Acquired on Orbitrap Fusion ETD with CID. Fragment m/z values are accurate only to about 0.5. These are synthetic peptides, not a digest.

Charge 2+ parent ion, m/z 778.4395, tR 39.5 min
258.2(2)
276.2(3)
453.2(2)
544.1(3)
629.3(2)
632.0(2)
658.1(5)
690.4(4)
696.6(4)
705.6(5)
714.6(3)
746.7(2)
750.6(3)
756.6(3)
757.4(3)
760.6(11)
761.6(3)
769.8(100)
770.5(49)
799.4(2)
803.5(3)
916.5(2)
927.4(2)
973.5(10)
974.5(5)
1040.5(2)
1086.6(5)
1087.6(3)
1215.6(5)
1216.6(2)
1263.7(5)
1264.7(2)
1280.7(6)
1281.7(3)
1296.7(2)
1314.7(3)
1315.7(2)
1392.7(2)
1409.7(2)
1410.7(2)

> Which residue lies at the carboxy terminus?
Lysine, symbol K.

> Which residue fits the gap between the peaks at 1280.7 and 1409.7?
That is a gap of 129.0, so it matches glutamate (E) (residue mass 129.0).

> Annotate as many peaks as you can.
276.2,y2
690.4,y5
803.5,y6
916.5,y7
973.5,y8
1086.6,y9
544.1,y9^2+
1215.6,y10
1314.7,y11
658.1,y11^2+
714.6,y12^2+
1280.7,b11
1409.7,b12
258.2,y2-H2O
1296.7,y11-H2O
453.2,b4-NH3
1263.7,b11-NH3
1392.7,b12-NH3
769.8,precursor-H2O^2+
974.5,y8 M+1
1087.6,y9 M+1
1216.6,y10 M+1
1264.7,b11-NH3 M+1
1281.7,b11 M+1
1315.7,y11 M+1

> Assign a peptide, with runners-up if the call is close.
QLVELGLLREEEK
Conf.: very high, 99%
Alternative assignments: none close

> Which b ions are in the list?
b11 and b12.